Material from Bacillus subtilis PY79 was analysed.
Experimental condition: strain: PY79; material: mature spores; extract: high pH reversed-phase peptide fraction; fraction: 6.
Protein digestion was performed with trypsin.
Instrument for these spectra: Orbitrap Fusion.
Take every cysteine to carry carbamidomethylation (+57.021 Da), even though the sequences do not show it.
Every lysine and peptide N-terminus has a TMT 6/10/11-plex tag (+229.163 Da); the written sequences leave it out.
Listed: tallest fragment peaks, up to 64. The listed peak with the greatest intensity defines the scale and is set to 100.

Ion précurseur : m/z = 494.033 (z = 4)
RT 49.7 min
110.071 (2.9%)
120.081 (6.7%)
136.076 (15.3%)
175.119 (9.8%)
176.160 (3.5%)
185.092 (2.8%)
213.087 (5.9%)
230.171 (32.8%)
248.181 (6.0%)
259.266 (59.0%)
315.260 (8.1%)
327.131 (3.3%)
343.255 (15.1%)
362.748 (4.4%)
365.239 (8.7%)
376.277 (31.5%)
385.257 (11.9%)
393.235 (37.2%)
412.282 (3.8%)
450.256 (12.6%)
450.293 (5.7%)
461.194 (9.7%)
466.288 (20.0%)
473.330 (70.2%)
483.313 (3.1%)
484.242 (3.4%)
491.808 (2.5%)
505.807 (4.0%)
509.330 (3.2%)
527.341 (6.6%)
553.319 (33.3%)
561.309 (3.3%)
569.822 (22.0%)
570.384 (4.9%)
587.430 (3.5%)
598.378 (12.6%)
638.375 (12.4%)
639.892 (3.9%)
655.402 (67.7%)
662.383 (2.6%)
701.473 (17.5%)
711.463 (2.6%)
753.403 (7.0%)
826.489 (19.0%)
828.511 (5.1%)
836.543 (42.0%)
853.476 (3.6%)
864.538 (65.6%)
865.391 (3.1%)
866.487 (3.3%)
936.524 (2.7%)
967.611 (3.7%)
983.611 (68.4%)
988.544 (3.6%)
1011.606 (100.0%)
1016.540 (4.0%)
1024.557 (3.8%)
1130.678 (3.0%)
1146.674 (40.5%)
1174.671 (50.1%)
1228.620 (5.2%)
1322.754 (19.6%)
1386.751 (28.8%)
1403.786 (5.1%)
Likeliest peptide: KNYFYPDNPK
Match confidence: 99%
Could also be: n/a
Monoisotopic mass: 1972.1027 Da; Source protein: Aspartyl/glutamyl-tRNA(Asn/Gln) amidotransferase subunit B (gatB, O30509); Protein positions: 79-88; Order not fixed by the main ion series: P6-D7
Matched peaks: 1011.606 is b4 | 473.330 is y2 | 983.611 is a4 | 864.538 is b3 | 1174.671 is b5 | 836.543 is a3 | 1146.674 is a5 | 230.171 is cleaved tag | 376.277 is y1 | 1386.751 is b7 | 701.473 is b2 | 136.076 is imm. Y | 120.081 is imm. F | 587.430 is b1 | 327.131 is internal-PDN
Another precursor seems to contribute: LPSALDNRPLR, charge 3, m/z 494.30; its peaks: 175.119 is y1 | 385.257 is y3 | 527.341 is b3 | 598.378 is b4 | 655.402 is y5 | 711.463 is b5 | 826.489 is b6